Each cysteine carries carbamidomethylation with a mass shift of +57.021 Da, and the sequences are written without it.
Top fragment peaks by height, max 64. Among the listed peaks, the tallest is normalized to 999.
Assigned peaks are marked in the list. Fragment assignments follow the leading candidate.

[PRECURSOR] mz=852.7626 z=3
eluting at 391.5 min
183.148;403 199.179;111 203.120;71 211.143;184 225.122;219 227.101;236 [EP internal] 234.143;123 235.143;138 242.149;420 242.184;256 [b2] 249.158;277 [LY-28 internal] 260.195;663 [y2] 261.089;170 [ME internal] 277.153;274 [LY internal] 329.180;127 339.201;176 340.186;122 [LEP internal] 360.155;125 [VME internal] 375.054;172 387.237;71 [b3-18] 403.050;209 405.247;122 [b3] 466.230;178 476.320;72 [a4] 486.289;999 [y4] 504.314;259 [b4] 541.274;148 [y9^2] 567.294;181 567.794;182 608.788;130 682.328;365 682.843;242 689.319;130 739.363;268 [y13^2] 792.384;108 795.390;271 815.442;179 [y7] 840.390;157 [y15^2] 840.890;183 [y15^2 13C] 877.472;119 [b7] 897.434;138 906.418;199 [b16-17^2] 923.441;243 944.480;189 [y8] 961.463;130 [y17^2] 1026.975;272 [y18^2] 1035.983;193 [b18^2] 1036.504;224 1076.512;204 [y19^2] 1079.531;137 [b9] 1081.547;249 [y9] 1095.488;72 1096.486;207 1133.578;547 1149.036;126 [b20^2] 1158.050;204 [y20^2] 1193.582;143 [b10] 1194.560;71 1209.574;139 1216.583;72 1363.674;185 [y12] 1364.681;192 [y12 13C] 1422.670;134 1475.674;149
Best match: KLYVMEISDNPGQHESLEPELK
Reliability: very high, 99%
Modified residues: none
Formula: C112H178N28O38S
Intensity explained: 54%
Cleavages seen: 12 of 21
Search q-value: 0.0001
From protein: Peptidase M14 domain-containing protein (TRIADDRAFT_35864, B3RVR7)
Neutral mass: 2555.266 Da

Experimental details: The sample under study is from Trichoplax sp. H2. Sample details: material: whole animals. Peptides were generated by digestion with trypsin. Run on Q Exactive, fragmented with HCD.